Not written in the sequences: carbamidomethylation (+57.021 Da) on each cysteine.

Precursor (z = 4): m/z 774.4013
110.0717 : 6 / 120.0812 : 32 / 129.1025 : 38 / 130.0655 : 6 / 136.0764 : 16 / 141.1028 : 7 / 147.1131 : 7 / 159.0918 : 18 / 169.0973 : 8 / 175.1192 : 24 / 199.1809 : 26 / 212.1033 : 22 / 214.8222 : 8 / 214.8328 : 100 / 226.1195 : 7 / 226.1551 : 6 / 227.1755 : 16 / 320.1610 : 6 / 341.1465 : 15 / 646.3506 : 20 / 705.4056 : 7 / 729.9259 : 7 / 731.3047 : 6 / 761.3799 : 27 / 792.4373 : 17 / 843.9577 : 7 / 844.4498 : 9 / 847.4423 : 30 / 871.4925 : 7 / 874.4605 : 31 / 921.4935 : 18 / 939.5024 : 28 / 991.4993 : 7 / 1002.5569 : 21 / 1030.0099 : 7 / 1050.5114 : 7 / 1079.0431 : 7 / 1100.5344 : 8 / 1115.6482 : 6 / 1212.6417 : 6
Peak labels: 175.12 (y1) | 646.35 (y5) | 761.38 (y6) | 874.46 (y7) | 1002.56 (y8) | 1115.65 (y9) | 843.96 (y14^2) | 1030.01 (y17^2) | 227.18 (b2) | 705.41 (b6) | 792.44 (b7) | 939.50 (b8) | 921.49 (b8-H2O) | 199.18 (a2) | 212.10 (internal PN) | 341.15 (internal PNE) | 110.07 (immonium H) | 120.08 (immonium F)
Rank 1: ILVNHQSFPNEENDVDKIKLDQETLR 90%
Elemental formula: C134H216N38O46
Error: +1.0 ppm
Share of listed intensity explained: 51%
Bond coverage: 12 of 25
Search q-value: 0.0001
Protein's organism: Homo sapiens
Order taken from the database: V3-Q6, N10-E12, N13-K17, Q22-L25

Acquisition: Antibody cross-linked to CNBr-activated Sepharose 4B, pull-down from membrane or nuclear extracts; target band excised from Coomassie-stained SDS-PAGE, in-gel digested; LC-MS/MS on Q Exactive or LTQ Orbitrap Velos. Conditions of this sample: material: SDS-PAGE gel band of immunoprecipitate; treatment: immunoprecipitation with monoclonal antibody; extract: antibody pull-down, in-gel digest. Proteolysis was carried out with trypsin. The fragmentation method was HCD.